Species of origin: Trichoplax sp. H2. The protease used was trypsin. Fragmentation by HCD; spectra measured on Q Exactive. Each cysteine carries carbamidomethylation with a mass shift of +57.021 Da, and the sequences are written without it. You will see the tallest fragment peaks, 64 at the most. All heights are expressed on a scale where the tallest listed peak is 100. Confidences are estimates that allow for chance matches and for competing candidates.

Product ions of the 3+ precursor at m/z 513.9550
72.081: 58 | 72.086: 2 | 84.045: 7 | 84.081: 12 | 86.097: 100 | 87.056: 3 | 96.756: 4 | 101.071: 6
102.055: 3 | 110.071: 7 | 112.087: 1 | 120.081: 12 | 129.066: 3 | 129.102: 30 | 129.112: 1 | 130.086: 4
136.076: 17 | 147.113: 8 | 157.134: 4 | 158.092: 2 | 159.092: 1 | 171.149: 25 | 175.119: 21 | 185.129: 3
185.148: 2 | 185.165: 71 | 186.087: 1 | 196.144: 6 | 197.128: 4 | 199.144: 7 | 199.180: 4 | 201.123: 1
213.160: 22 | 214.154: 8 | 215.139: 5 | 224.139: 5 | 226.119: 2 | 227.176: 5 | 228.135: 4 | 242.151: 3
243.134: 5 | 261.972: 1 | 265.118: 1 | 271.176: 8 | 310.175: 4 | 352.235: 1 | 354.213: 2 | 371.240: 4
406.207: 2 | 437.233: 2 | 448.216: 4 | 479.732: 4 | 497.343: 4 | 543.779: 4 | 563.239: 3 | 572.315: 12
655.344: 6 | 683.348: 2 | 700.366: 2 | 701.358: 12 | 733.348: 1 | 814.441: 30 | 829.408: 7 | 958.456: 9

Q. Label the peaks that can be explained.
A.
175.119 y1+
448.216 y4+
563.239 y5+
733.348 y7+
958.456 y9+
479.732 y9++
543.779 y10++
213.160 b2+
158.092 y1-NH3+
655.344 y12-H2O++
185.165 a2+
186.087 internal-QG
214.154 internal-QI-CO
226.119 internal-PQ
228.135 internal-VQ
242.151 internal-QI
354.213 internal-KPQ
72.081 imm(V)
84.045 imm(E-H2O)
84.081 imm(K-NH3)
86.097 imm(L/I)
101.071 imm(Q)
102.055 imm(E)
112.087 imm(R-NH3)
129.112 imm(R)

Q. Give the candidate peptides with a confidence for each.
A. LVQIKPQGLDSGER
Est. probability: 99%
Competing matches: none

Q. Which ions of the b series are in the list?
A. b2.

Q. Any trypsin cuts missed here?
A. The peptide contains none.

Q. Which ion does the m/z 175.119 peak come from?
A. m/z 175.119 is identified as y1+, representing the last residue (R), charge 1+.

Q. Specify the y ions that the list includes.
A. y1, y4, y5, y7, y9 and y10.